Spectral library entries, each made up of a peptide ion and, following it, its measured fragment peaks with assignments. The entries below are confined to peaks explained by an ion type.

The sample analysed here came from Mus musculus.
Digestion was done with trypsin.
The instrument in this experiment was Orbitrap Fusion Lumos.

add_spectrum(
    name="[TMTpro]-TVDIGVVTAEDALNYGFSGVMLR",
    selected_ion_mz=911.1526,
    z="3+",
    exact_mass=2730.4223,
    peaks=[(120.081, 71, "F immonium"), (136.077, 35, "Y immonium"), (145.098, 53, "TA-CO internal"), (173.092, 91, "TA internal"), (173.129, 24, "VT-CO internal"), (175.119, 165, "y1"), (183.113, 78, "VT-H2O internal"), (201.088, 35, "AE internal"), (201.124, 64, "VT internal"), (245.076, 32, "ED internal"), (271.177, 30, "y2-NH3"), (278.115, 28, "NY internal"), (288.205, 38, "y2"), (302.135, 30, "TAE internal"), (305.215, 25, "whole tag"), (316.114, 74, "AED internal"), (402.217, 35, "y3-NH3"), (406.263, 62, "b1"), (417.162, 58, "TAED internal"), (419.247, 73, "y3"), (505.331, 56, "b2"), (575.336, 64, "y5"), (620.359, 422, "b3"), (662.368, 84, "y6"), (705.444, 24, "a4"), (733.443, 176, "b4"), (790.465, 999, "b5"), (809.441, 73, "y7"), (861.539, 89, "a6"), (866.457, 264, "y8"), (889.534, 579, "b6"), (988.605, 174, "b7"), (1029.521, 141, "y9"), (1071.635, 26, "b8-H2O"), (1089.647, 27, "b8"), (1126.538, 37, "y10-NH3"), (1143.562, 215, "y10"), (1256.648, 77, "y11"), (1257.658, 80, "y11 isotope"), (1327.692, 73, "y12"), (1442.728, 44, "y13"), (1571.749, 24, "y14")]
)
How sure: confident, 99%

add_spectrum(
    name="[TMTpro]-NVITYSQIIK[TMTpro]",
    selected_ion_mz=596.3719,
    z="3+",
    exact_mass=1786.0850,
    peaks=[(101.071, 187, "Q immonium"), (136.076, 946, "Y immonium"), (216.100, 166, "SQ internal"), (237.123, 172, "TY-CO internal"), (242.151, 71, "QI internal"), (265.119, 58, "TY internal"), (305.216, 337, "whole tag"), (419.256, 330, "b1"), (451.323, 855, "y1"), (490.335, 154, "a2"), (518.328, 999, "b2"), (564.407, 868, "y2"), (603.420, 78, "a3"), (631.413, 732, "b3"), (677.494, 190, "y3"), (714.451, 471, "b4-H2O"), (732.460, 547, "b4"), (805.557, 45, "y4"), (877.519, 55, "b5-H2O"), (895.527, 98, "b5"), (964.538, 81, "b6-H2O"), (982.567, 83, "b6")]
)
How sure: confident, 99%